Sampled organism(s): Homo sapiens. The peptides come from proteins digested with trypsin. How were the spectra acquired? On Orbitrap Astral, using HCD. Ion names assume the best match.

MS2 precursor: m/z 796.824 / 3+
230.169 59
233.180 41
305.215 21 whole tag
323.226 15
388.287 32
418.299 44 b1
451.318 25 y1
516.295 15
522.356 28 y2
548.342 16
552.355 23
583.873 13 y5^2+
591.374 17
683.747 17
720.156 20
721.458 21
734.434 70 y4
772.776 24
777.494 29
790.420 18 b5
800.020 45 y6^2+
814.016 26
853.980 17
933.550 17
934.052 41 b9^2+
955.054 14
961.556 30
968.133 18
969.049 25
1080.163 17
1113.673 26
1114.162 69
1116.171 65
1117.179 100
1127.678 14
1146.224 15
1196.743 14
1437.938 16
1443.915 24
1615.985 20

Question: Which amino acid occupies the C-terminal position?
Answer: Lysine, i.e. K.

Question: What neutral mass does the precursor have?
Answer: 2387.450 Da, from (m/z − 1.00728) × 3.

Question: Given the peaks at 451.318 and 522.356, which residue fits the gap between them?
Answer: Delta = 71.038; match: alanine (A) (residue mass 71.037).

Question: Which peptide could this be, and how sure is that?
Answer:
* (tmtpro)-LEAGDK(tmtpro)K(tmtpro)PDAK(tmtpro)	0.99

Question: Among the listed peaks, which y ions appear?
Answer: y1, y2, y4, y5 and y6.

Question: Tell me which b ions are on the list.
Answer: b1, b5 and b9.

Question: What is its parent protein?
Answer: NADH dehydrogenase [ubiquinone] iron-sulfur protein 3, mitochondrial (NDUFS3, O75489), residues 254 to 264.